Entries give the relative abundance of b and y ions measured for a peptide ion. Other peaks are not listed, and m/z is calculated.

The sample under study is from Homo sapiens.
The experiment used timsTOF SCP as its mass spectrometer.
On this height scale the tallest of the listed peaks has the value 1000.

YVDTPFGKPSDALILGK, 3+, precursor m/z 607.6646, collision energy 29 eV
> mass = 263.139 ab = 260 label = b2
> mass = 317.218 ab = 159 label = y3
> mass = 378.166 ab = 172 label = b3
> mass = 430.302 ab = 185 label = y4
> mass = 454.729 ab = 288 label = b8^2
> mass = 457.271 ab = 316 label = y9^2
> mass = 479.214 ab = 178 label = b4
> mass = 521.319 ab = 256 label = y10^2
> mass = 543.386 ab = 110 label = y5
> mass = 546.772 ab = 157 label = b10^2
> mass = 549.830 ab = 241 label = y11^2
> mass = 604.285 ab = 168 label = b11^2
> mass = 614.424 ab = 127 label = y6
> mass = 623.364 ab = 213 label = y12^2
> mass = 639.804 ab = 194 label = b12^2
> mass = 671.890 ab = 1000 label = y13^2
> mass = 696.346 ab = 318 label = b13^2
> mass = 722.414 ab = 157 label = y14^2
> mass = 729.451 ab = 264 label = y7
> mass = 752.888 ab = 232 label = b14^2
> mass = 779.927 ab = 628 label = y15^2
> mass = 780.356 ab = 116 label = b7
> mass = 816.483 ab = 217 label = y8
> mass = 829.462 ab = 518 label = y16^2
> mass = 908.451 ab = 71 label = b8
> mass = 913.535 ab = 187 label = y9
> mass = 1098.652 ab = 47 label = y11

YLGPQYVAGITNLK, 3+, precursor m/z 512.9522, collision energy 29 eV
> mass = 277.155 ab = 454 label = b2
> mass = 294.689 ab = 510 label = y5^2
> mass = 374.240 ab = 305 label = y3
> mass = 475.287 ab = 599 label = y4
> mass = 559.287 ab = 699 label = b5
> mass = 588.372 ab = 374 label = y5
> mass = 645.393 ab = 1000 label = y6
> mass = 716.430 ab = 610 label = y7
> mass = 722.351 ab = 249 label = b6
> mass = 815.499 ab = 245 label = y8
> mass = 821.419 ab = 133 label = b7
> mass = 978.562 ab = 410 label = y9

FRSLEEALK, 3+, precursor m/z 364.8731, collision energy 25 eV
> mass = 260.197 ab = 510 label = y2
> mass = 331.234 ab = 792 label = y3
> mass = 391.209 ab = 990 label = b3
> mass = 504.293 ab = 542 label = b4
> mass = 589.319 ab = 573 label = y5
> mass = 633.336 ab = 1000 label = b5

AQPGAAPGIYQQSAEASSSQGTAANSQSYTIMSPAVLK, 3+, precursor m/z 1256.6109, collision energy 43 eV
> mass = 260.197 ab = 386 label = y2
> mass = 297.156 ab = 469 label = b3
> mass = 359.265 ab = 309 label = y3
> mass = 425.214 ab = 440 label = b5
> mass = 496.251 ab = 783 label = b6
> mass = 527.355 ab = 667 label = y5
> mass = 614.387 ab = 1000 label = y6
> mass = 650.326 ab = 618 label = b8
> mass = 745.428 ab = 285 label = y7
> mass = 763.410 ab = 459 label = b9
> mass = 805.416 ab = 406 label = y15^2
> mass = 840.935 ab = 435 label = y16^2
> mass = 858.512 ab = 348 label = y8
> mass = 891.459 ab = 324 label = y17^2
> mass = 926.473 ab = 377 label = b10
> mass = 959.559 ab = 541 label = y9
> mass = 983.999 ab = 420 label = y19^2
> mass = 1027.515 ab = 643 label = y20^2
> mass = 1054.532 ab = 454 label = b11
> mass = 1071.031 ab = 609 label = y21^2
> mass = 1114.547 ab = 246 label = y22^2
> mass = 1122.623 ab = 367 label = y10
> mass = 1150.065 ab = 512 label = y23^2
> mass = 1209.655 ab = 314 label = y11
> mass = 1214.587 ab = 478 label = y24^2
> mass = 1269.622 ab = 106 label = b13
> mass = 1469.702 ab = 246 label = b15
> mass = 1540.739 ab = 222 label = b16

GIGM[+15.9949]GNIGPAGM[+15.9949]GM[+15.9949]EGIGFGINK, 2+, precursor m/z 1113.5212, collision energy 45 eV
> mass = 374.240 ab = 450 label = y3
> mass = 431.261 ab = 363 label = y4
> mass = 546.234 ab = 503 label = b6
> mass = 635.351 ab = 625 label = y6
> mass = 659.318 ab = 1000 label = b7
> mass = 716.340 ab = 345 label = b8
> mass = 748.435 ab = 474 label = y7
> mass = 805.457 ab = 474 label = y8
> mass = 884.429 ab = 363 label = b10
> mass = 1081.535 ab = 404 label = y10
> mass = 1088.486 ab = 234 label = b12
> mass = 1510.703 ab = 240 label = y15

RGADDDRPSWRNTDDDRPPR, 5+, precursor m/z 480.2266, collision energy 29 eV
> mass = 263.166 ab = 330 label = y4^2
> mass = 272.172 ab = 465 label = y2
> mass = 285.167 ab = 330 label = b3
> mass = 320.680 ab = 718 label = y5^2
> mass = 369.224 ab = 579 label = y3
> mass = 378.193 ab = 330 label = y6^2
> mass = 393.678 ab = 234 label = b7^2
> mass = 400.194 ab = 832 label = b4
> mass = 435.707 ab = 322 label = y7^2
> mass = 442.204 ab = 370 label = b8^2
> mass = 485.720 ab = 439 label = b9^2
> mass = 486.231 ab = 333 label = y8^2
> mass = 515.221 ab = 1000 label = b5
> mass = 525.326 ab = 322 label = y4
> mass = 543.252 ab = 300 label = y9^2
> mass = 578.760 ab = 282 label = b10^2
> mass = 630.248 ab = 483 label = b6
> mass = 755.379 ab = 179 label = y6